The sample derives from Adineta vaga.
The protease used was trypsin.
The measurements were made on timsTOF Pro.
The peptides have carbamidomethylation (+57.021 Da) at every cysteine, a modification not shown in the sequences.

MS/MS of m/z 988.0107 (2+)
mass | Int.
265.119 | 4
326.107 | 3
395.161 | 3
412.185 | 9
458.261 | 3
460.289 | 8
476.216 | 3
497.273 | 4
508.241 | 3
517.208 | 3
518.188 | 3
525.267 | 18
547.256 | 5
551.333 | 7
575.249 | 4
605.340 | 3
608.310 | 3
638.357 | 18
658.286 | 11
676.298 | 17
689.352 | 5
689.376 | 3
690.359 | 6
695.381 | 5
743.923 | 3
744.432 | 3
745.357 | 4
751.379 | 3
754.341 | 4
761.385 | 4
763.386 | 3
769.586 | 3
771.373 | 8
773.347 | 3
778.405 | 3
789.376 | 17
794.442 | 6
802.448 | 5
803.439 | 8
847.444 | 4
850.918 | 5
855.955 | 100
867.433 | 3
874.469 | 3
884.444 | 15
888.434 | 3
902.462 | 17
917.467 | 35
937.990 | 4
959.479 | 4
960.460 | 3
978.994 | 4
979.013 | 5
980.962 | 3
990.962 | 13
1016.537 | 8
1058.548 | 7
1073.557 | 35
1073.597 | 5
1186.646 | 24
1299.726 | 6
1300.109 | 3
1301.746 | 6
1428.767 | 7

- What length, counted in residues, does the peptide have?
  18 residues.

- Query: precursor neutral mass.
  Using (m/z − 1.00728) × 2, the mass is 1974.007 Da.

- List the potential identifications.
  TYPNAEILGVDINDTALR (high, 99%)

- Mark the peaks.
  {"y16(2+)": 855.955, "y10": 1073.557, "y8": 917.467, "y11": 1186.646, "internal PNAEI": 525.267, "b8": 902.462, "b7": 789.376, "b6": 676.298, "b8-18": 884.444, "b6-18": 658.286, "internal PNAE": 412.185, "b7-18": 771.373, "y9": 1016.537, "y4": 460.289, "b10": 1058.548, "y13": 1428.767, "y12": 1299.726, "parent-18(2+)": 979.013, "y7": 802.448, "y6": 689.352, "b5": 547.256, "a7": 761.385, "b9": 959.479, "y16-17(2+)": 847.444, "b2": 265.119, "b4": 476.216, "a8": 874.469}

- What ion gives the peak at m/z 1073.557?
  At m/z 1073.557: y10, corresponding to the last 10 residues (GVDINDTALR), charge 1+.

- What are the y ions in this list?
  y4, y6, y7, y8, y9, y10, y11, y12, y13 and y16.